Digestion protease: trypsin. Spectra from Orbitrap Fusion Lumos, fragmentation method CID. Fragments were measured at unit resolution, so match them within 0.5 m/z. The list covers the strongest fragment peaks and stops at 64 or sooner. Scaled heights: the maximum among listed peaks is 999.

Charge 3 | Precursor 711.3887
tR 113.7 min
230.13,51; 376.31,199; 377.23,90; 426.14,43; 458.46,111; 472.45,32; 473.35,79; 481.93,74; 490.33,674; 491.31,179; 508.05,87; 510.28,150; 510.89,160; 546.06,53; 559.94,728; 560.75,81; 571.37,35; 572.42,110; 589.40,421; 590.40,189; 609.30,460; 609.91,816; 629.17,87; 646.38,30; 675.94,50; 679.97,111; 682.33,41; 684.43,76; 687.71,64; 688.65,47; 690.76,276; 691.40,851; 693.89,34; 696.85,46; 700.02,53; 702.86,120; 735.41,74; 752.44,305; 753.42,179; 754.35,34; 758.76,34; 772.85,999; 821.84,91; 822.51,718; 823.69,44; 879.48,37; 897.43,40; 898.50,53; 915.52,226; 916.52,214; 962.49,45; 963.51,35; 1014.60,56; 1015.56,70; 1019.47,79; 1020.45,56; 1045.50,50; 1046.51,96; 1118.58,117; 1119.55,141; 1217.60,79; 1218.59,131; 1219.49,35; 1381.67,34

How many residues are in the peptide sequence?
Residue count: 14.

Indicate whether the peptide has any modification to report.
Yes. Present: a TMT 6/10/11-plex tag on the N-terminus, oxidation on M1 and a TMT 6/10/11-plex tag on K14.

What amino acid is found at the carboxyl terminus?
K, lysine.

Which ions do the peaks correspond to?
{"y1": 376.31, "y2": 490.33, "y3": 589.40, "y4": 752.44, "y5": 915.52, "y5 2+": 458.46, "y6": 1014.60, "y6 2+": 508.05, "b6": 962.49, "b7": 1019.47, "b7 2+": 510.28, "b8": 1118.58, "b8 2+": 559.94, "b9": 1217.60, "b9 2+": 609.30, "b11 2+": 772.85, "b12 2+": 821.84, "y2-NH3": 473.35, "y3-H2O": 571.37, "y3-NH3": 572.42, "y5-H2O": 897.43, "y5-NH3": 898.50, "y2 isotope": 491.31, "y3 isotope": 590.40, "y4 isotope": 753.42, "b7 isotope": 1020.45}

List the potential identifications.
  (+229.16)-M(+15.99)QTENLGVVYYVNK(+229.16) (0.99)